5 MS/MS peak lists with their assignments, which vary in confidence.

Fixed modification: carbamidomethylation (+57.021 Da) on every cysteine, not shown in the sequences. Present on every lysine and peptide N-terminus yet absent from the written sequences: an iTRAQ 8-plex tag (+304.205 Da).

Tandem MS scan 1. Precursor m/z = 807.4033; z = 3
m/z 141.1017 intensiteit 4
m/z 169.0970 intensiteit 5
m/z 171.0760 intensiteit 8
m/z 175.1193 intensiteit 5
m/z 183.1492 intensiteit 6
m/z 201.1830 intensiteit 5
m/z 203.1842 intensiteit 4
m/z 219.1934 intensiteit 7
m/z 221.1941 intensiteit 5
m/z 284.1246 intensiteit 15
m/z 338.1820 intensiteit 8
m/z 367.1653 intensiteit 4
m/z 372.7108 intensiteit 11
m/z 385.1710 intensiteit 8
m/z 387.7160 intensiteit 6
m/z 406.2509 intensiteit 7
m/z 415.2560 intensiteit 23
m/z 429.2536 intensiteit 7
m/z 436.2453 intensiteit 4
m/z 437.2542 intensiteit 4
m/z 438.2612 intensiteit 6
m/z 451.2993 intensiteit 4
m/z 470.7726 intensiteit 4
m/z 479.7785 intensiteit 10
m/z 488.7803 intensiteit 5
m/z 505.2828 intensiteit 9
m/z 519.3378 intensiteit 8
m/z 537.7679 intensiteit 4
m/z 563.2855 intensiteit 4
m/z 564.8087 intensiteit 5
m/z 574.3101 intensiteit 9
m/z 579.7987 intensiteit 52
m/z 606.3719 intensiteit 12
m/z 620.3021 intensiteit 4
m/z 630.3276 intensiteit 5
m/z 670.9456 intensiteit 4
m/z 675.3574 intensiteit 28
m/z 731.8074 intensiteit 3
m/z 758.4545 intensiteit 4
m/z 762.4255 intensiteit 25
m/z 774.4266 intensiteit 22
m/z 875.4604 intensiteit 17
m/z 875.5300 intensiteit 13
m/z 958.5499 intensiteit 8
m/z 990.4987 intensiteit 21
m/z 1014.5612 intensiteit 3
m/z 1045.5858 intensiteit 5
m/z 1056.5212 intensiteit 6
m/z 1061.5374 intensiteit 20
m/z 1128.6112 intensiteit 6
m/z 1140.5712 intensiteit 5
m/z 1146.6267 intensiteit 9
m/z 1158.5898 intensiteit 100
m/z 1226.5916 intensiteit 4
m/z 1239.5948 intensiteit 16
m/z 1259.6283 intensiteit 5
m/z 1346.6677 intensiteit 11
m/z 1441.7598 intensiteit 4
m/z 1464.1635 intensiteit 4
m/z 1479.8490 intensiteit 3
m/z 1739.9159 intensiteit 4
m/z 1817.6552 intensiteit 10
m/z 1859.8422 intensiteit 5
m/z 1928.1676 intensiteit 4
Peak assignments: y1 +R = 175.12, y2 +Y = 338.18, y3 +V = 437.25, y4 +H = 574.31, y5 +T = 675.36, y6 +V = 774.43, y6^2+ = 387.72, y8 +DT = 990.50, y9 +A = 1061.54, y10 +P = 1158.59, y10^2+ = 579.80, y11 +T = 1259.63, y11^2+ = 630.33, y12 +S = 1346.67, b2 +TL = 519.34, b3 +S = 606.37, y10-18 = 1140.57, b5-98 = 762.43, b7-18 = 1056.52, int(PA-28) = 141.10, int(PA) = 169.10, int(PAD) = 284.12, int(TPAD) = 385.17
Candidate peptides:
#1 TLSSS[Phospho]LTSTPADTVTHVYR (60%)
#2 TLSS[Phospho]SLTSTPADTVTHVYR (35%)
These differ only in where the modification sits.
Measured neutral mass: 2419.188 Da

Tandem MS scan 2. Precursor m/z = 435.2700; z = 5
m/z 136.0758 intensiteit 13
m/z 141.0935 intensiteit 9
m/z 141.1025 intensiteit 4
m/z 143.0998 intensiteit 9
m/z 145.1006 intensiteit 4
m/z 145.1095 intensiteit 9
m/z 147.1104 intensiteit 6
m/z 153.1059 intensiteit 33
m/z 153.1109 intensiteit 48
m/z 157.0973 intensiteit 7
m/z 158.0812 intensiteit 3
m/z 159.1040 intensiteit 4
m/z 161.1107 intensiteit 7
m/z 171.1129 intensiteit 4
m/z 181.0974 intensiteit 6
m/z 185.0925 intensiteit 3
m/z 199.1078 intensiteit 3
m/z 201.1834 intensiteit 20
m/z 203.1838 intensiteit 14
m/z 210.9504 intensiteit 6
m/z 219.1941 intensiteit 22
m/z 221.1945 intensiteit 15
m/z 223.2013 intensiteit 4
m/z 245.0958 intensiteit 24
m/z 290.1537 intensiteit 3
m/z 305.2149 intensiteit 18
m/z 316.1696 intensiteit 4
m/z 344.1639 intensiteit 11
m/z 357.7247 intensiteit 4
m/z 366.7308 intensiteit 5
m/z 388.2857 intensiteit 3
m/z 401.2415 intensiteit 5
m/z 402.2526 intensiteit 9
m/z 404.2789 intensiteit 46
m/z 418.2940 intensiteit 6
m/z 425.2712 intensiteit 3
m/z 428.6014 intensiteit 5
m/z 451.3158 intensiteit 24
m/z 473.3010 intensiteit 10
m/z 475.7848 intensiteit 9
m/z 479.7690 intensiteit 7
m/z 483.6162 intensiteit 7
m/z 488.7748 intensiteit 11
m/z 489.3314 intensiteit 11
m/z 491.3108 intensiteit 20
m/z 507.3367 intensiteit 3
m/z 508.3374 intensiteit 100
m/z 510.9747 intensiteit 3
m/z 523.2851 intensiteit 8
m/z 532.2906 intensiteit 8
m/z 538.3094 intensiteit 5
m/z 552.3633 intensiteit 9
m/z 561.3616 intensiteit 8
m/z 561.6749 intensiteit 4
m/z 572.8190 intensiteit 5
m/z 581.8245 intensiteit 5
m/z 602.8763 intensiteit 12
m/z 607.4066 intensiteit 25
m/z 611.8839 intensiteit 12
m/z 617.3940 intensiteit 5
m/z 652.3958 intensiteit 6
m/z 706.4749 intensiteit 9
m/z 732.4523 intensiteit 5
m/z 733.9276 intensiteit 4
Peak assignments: y1 +K = 451.32, y2 +G = 508.34, y3 +V = 607.41, y4 +V = 706.47, y6^2+ +PM[Oxidation] = 475.78, b1 +V = 404.28, b2 +S = 491.31, b5^2+ +PTK = 561.36, b6^2+ +T = 611.88, b8^2+ +PM[Oxidation] = 733.93, b2-18 = 473.30, b6-18^2+ = 602.88, int(PM[Oxidation]V) = 344.16, int(PTKT) = 732.45, whole tag = 305.21
Candidate peptides:
#1 VSPTKTPM[Oxidation]VVGK (90%)
#2 VSPTKTP[Oxidation]MVVGK (10%)
These differ only in where the modification sits.
Theoretical neutral mass: 2171.3116 Da
Bonds covered: 8 of 11
Measured neutral mass: 2171.314 Da

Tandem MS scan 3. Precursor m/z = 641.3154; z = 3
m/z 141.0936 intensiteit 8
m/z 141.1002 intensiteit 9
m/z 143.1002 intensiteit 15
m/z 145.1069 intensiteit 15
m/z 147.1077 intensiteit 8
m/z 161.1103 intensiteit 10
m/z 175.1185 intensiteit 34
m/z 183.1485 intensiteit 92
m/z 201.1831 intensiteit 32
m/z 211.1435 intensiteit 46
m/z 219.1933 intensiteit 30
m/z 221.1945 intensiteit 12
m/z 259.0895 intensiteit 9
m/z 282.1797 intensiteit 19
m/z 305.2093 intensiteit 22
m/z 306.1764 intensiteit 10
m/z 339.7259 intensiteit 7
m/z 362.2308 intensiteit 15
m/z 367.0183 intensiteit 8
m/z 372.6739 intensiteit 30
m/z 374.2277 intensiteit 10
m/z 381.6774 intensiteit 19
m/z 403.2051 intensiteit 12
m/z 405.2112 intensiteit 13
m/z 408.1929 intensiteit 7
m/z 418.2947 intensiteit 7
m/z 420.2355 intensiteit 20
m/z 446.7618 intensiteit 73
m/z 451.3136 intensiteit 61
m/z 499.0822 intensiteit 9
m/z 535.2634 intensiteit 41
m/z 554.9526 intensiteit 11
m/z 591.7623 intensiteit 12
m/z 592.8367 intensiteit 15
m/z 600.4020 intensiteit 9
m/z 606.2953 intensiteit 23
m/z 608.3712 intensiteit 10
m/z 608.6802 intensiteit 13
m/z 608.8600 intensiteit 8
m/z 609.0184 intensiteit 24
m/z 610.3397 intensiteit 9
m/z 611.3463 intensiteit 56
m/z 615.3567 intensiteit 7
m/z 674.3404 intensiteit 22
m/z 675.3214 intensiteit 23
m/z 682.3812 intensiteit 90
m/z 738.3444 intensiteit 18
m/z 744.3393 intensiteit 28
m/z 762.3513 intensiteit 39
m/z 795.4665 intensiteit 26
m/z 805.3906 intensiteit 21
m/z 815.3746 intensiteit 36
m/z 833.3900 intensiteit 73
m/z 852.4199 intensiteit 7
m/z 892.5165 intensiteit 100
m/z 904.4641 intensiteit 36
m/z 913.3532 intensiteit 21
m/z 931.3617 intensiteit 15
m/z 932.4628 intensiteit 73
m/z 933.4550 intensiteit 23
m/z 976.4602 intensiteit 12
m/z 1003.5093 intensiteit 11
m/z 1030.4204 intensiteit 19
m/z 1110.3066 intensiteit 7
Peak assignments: y1 +K = 451.31, y2 +C = 611.35, y2^2+ = 306.18, y3 +A = 682.38, y4 +L = 795.47, y5 +P = 892.52, y5^2+ = 446.76, b1 +D = 420.24, b2 +D = 535.26, b3 +A = 606.30, b6 +S[Phospho]SA = 931.36, b7 +V = 1030.42, b4-98 = 675.32, b5-98 = 762.35, b6-98 = 833.39, b6-18 = 913.35, b7-98 = 932.46, int(PL-28) = 183.15, int(PL) = 211.14, int(PLA) = 282.18, whole tag = 305.21, b7-98 M+1 = 933.46
Candidate peptides:
#1 DDAS[Phospho]SAVPLACK (85%)
Theoretical neutral mass: 1920.9478 Da
Bonds covered: 9 of 11
Measured neutral mass: 1920.924 Da

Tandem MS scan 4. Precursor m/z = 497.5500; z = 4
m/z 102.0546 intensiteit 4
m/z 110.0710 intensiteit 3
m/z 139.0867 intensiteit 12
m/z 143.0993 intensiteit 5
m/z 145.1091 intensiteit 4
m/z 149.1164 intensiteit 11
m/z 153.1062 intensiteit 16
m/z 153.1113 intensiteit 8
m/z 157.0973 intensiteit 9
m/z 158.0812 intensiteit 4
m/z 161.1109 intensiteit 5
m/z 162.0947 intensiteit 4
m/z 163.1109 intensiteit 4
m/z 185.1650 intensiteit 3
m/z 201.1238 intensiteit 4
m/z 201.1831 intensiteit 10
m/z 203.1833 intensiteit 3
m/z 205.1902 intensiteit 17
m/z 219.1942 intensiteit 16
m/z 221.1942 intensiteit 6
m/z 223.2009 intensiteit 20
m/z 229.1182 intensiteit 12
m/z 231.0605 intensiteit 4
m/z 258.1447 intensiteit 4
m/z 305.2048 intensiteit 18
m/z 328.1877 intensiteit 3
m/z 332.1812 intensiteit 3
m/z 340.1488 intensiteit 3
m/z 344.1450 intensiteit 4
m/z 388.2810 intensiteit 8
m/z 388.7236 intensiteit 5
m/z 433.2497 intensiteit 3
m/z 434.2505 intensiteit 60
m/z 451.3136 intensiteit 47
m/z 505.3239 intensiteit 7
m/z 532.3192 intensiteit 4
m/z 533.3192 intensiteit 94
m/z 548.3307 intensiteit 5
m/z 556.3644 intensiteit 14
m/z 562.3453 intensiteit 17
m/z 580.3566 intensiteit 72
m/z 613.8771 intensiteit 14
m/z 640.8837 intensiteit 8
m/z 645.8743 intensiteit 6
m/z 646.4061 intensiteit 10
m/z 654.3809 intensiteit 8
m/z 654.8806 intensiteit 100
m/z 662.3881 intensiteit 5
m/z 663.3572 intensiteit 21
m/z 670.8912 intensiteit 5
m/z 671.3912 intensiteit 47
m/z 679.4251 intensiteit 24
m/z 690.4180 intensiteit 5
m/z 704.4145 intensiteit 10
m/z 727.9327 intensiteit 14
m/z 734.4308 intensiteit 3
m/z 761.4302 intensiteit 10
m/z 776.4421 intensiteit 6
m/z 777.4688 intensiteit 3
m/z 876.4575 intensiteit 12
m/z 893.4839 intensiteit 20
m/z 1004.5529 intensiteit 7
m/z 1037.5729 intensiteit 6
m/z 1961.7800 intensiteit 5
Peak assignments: y1 +K = 451.31, y2 +E = 580.36, y3 +V = 679.43, y4^2+ +K = 556.36, y5^2+ +D = 613.88, y6^2+ +D = 671.39, y7^2+ +L = 727.93, y8^2+ +V = 777.47, b1 +E = 434.25, b2 +V = 533.32, b3 +L = 646.41, b4 +D = 761.43, b5 +D = 876.46, b6^2+ +K = 654.88, b7^2+ +V = 704.41, y2-18 = 562.35, b6-18^2+ = 645.87, a2 = 505.32, int(LD-28) = 201.12, int(LD) = 229.12, int(DD) = 231.06, int(VLD) = 328.19, int(LDD) = 344.15, int(DK) = 548.33, int(DDK) = 663.36, int(LDDK) = 776.44, immonium E = 102.05
Candidate peptides:
#1 EVLDDKVEK (99%)
Theoretical neutral mass: 1986.1765 Da
Bonds covered: 8 of 8
Measured neutral mass: 1986.171 Da

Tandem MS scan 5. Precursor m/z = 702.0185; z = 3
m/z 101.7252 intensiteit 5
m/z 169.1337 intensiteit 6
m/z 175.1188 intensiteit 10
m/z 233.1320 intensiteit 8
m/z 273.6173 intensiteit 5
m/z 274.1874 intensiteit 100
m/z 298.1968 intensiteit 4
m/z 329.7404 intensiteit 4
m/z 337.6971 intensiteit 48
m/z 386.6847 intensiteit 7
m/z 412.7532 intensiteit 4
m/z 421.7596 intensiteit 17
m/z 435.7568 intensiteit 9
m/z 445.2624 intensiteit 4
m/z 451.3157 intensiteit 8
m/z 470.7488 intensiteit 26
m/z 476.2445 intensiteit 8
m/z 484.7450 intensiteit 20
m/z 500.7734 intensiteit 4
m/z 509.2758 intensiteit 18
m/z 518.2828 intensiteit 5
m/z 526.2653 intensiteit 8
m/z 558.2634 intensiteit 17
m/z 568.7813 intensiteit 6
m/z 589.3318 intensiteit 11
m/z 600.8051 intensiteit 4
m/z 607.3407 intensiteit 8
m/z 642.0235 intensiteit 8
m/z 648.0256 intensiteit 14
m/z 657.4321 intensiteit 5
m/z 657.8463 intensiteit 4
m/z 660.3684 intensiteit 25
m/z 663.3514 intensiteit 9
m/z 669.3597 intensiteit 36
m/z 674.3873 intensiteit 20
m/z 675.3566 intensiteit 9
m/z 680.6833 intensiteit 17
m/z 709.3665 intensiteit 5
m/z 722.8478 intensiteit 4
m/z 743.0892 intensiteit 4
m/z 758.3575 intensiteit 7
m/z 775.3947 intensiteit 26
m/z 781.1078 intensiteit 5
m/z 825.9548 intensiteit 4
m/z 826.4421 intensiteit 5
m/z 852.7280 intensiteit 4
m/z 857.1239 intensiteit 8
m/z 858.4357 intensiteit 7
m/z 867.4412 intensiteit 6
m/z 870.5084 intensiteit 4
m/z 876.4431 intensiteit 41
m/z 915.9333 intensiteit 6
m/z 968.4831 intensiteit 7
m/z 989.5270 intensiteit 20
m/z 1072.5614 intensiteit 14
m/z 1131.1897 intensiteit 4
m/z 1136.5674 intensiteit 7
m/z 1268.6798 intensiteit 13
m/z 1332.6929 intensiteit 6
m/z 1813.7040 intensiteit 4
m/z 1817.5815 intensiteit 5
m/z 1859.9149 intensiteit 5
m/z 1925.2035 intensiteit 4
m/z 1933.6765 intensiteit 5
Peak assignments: y1 +R = 175.12, y2 +V = 274.19, y4 +SD = 476.24, y5 +L = 589.33, y6 +A = 660.37, y7 +D = 775.39, y8 +T = 876.44, y9 +I = 989.53, y10 +M[Oxidation] = 1136.57, y10^2+ = 568.78, y12 +PV = 1332.69, b4^2+ = 386.68, b6 +PV = 968.48, b6^2+ = 484.75, b7^2+ +M[Oxidation] = 558.26, b10^2+ +ITD = 722.85, b11^2+ +A = 758.36, b13^2+ +LS = 858.44, b14^2+ +D = 915.93, y10-64 = 1072.56, y12-64 = 1268.68, y12-18^2+ = 657.85, b4-98 = 674.39, b4-98^2+ = 337.70, b6-98 = 870.51, b6-98^2+ = 435.76, b7-98^2+ = 509.28, b11-98^2+ = 709.37, prec-98^3+ = 669.36, prec-64^3+ = 680.68
Candidate peptides:
#1 RGSS[Phospho]PVM[Oxidation]ITDALSDVR (95%)
Theoretical neutral mass: 2103.0338 Da
Bonds covered: 11 of 15
Measured neutral mass: 2103.034 Da

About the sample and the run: The sample is from Phaeodactylum tricornutum. Analysis was carried out on LTQ Orbitrap Velos.